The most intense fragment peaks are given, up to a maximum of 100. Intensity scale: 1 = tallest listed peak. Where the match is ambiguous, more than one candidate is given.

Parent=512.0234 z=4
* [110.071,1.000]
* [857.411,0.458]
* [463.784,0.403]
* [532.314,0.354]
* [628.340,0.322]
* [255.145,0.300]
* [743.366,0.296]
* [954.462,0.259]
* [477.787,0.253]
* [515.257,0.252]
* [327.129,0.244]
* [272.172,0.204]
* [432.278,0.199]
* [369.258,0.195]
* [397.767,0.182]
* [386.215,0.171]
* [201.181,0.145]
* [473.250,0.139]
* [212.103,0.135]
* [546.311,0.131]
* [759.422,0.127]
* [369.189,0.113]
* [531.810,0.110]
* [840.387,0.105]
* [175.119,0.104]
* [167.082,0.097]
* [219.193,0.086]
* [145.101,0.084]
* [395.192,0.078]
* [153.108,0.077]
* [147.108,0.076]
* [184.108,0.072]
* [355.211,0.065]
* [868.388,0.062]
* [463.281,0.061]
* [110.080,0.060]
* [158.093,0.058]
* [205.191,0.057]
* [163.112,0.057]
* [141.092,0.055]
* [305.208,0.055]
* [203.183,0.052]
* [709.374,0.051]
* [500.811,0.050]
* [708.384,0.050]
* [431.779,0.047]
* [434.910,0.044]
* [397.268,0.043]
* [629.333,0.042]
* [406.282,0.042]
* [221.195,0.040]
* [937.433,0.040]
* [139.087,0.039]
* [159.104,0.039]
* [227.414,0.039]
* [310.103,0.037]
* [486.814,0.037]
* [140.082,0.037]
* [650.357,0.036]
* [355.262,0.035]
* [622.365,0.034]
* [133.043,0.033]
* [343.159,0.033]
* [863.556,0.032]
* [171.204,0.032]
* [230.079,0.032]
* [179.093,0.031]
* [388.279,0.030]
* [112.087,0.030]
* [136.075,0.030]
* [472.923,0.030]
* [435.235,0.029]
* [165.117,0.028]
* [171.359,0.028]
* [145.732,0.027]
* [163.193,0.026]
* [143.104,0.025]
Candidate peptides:
  [+304.2054]-K[+304.2054]GC[+57.0215]HPNDIENPR (confidence 99%)
Mods: an iTRAQ 8-plex tag on the N-terminus, an iTRAQ 8-plex tag on K1 and carbamidomethylation on C3; Elemental formula: C72[13C]14H141N27[15N]2O26S; Error: -4.3 ppm; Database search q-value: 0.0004; Neutral mass: 2044.064 Da; Order not fixed by the main ion series: none
What each peak is: 110.071 (imm H), 112.087 (imm R-NH3), 133.043 (imm C(cam)), 158.093 (y1-NH3), 175.119 (y1), 184.108 (int PN-CO), 212.103 (int PN), 255.145 (y2-NH3), 272.172 (y2), 327.129 (int PND), 343.159 (int NDI), 369.189 (y3-NH3), 369.258 (b1²⁺), 386.215 (y3), 397.767 (b2²⁺), 434.910 (b6³⁺), 473.250 (b7³⁺), 477.787 (b3²⁺), 515.257 (y4), 546.311 (b4²⁺), 628.340 (y5), 709.374 (b7²⁺), 743.366 (y6), 840.387 (y7-NH3), 857.411 (y7), 937.433 (y8-NH3), 954.462 (y8)

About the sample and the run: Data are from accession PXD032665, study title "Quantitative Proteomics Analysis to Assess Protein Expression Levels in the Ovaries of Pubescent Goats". The origin of the sample is Capra hircus. Experimental condition: strain: Anhui white goat; material: ovary; itraq mix: prepubertal and pubertal ovaries. The proteins had been digested by trypsin. Acquisition instrument: Q Exactive HF.